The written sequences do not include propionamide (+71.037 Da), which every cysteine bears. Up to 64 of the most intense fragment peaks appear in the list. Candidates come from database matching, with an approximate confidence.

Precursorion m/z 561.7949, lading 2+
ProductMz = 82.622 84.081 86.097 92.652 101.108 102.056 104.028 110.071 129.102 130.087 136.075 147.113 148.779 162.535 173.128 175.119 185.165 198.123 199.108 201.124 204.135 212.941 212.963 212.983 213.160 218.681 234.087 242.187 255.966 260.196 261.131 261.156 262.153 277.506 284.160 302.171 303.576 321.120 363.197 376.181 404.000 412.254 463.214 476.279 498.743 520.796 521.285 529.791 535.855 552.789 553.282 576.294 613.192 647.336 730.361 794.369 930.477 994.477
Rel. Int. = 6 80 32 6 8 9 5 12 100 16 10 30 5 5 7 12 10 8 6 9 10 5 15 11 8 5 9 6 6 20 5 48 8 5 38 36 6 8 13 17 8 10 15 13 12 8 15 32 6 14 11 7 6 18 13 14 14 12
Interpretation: KSIM[+15.9949]ALSDGGK
Match probability: 0.99
Close rivals: none found
Formula: C46H83N13O17S; Calculated mass: 1121.5751 Da; Mass error: +0.2 ppm; Explained intensity: 55%; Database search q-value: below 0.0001; From protein: Calbindin (CALB1, P04467); Protein positions: 236-246; Organism: Bos taurus; Order not fixed by the main ion series: S2-I3
Peak labels:
147.113,y1+
204.135,y2+
261.156,y3+
376.181,y4+
463.214,y5+
576.294,y6+
647.336,y7+
794.369,y8+
994.477,y10+
129.102,y1-H2O+
130.087,y1-NH3+
198.123,b2-H2O+
199.108,b2-NH3+
412.254,b4-CH4SO+
101.108,a1+
529.791,p-CH4SO++
552.789,p-H2O++
553.282,p-NH3++
84.081,Imm-K-NH3
86.097,Imm-L/I

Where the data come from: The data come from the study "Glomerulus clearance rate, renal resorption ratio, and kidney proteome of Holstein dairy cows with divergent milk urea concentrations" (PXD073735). Sample from Bos taurus. Experimental condition: strain: German Holstein; material: kidney cortex and medulla; medium: total mixed ration, 15% crude protein. Digestion enzyme: trypsin. Spectra were acquired on Q Exactive HF.